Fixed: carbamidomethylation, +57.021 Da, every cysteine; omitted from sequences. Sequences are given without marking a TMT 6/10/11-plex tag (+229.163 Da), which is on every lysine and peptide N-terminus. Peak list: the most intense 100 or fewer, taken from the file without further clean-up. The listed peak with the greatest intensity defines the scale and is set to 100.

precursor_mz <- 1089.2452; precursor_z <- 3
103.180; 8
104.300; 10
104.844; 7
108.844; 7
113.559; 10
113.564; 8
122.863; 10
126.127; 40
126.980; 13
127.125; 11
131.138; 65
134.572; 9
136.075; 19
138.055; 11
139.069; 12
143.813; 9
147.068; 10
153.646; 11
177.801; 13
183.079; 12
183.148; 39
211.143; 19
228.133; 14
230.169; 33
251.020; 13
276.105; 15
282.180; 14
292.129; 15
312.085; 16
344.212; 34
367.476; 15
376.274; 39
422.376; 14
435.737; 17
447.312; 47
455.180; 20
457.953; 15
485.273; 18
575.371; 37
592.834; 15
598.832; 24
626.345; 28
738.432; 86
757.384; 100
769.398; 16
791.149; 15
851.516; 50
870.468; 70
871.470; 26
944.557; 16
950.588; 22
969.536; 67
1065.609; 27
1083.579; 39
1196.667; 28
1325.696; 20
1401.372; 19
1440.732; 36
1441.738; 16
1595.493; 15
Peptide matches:
#1 NPNAMLVNLEDPLASTYQDVLYQAK [0.99]
PTMs: only the fixed ones | Theoretical neutral mass: 3264.7106 Da | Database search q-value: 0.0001 | Precursor neutral mass: 3264.714 Da | Order not shown by the fragments: P2-A4, P12-Q18
Fragment ions: 126.127 is reporter ion, 127.125 is reporter ion, 131.138 is reporter ion, 136.075 is Y immonium, 183.148 is int PL-CO, 211.143 is int PL, 228.133 is int NL, 230.169 is cleaved tag, 282.180 is int PLA, 292.129 is int YQ, 344.212 is b1, 376.274 is y1, 447.312 is y2, 575.371 is y3, 626.345 is b4, 738.432 is y4, 757.384 is b5, 851.516 is y5, 870.468 is b6, 871.470 is b6 M+1, 950.588 is y6, 969.536 is b7, 1065.609 is y7, 1083.579 is b8, 1196.667 is b9, 1325.696 is b10, 1440.732 is b11, 1441.738 is b11 M+1

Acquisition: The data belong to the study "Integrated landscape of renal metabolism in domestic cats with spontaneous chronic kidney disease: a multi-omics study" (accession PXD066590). Taxonomy: Felis catus. The sample: material: kidney cortex. The protease used was trypsin. The instrument in this experiment was Orbitrap Fusion Lumos.